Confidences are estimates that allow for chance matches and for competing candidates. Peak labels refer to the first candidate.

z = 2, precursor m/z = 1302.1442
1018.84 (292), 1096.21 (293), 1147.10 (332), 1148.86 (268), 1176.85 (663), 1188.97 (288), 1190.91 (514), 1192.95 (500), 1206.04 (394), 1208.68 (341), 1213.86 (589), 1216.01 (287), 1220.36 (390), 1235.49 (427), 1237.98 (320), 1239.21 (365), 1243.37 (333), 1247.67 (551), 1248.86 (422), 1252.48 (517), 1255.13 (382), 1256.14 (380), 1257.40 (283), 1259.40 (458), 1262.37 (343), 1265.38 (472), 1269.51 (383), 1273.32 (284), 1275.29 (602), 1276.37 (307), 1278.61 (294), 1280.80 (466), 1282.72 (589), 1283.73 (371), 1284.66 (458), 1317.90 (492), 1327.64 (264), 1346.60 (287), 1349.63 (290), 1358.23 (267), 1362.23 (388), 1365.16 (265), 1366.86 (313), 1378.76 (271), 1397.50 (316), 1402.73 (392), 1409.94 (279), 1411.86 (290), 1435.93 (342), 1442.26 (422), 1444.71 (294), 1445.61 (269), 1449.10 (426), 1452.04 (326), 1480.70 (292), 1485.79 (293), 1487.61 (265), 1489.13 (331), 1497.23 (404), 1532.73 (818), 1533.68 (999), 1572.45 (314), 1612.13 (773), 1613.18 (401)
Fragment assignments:
y(13)	1247.67
y(13)+i	1248.86
Possible sequences:
- FTAVSYADLFQLASATAIEM[Oxidation]AGGPR [uncertain]

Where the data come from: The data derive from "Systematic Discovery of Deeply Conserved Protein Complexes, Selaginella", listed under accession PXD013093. Organism(s): Selaginella moellendorffii. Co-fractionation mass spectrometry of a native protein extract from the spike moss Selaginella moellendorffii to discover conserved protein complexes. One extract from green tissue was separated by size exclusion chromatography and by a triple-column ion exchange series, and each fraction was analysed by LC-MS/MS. Conditions of this sample: run type: fraction series; material: green tissue; extract: native protein extract, size exclusion chromatography; fraction: SEC fraction 23. The sample was digested using trypsin. The experiment used Orbitrap Fusion Lumos as its mass spectrometer. Fragment m/z values are accurate only to about 0.5.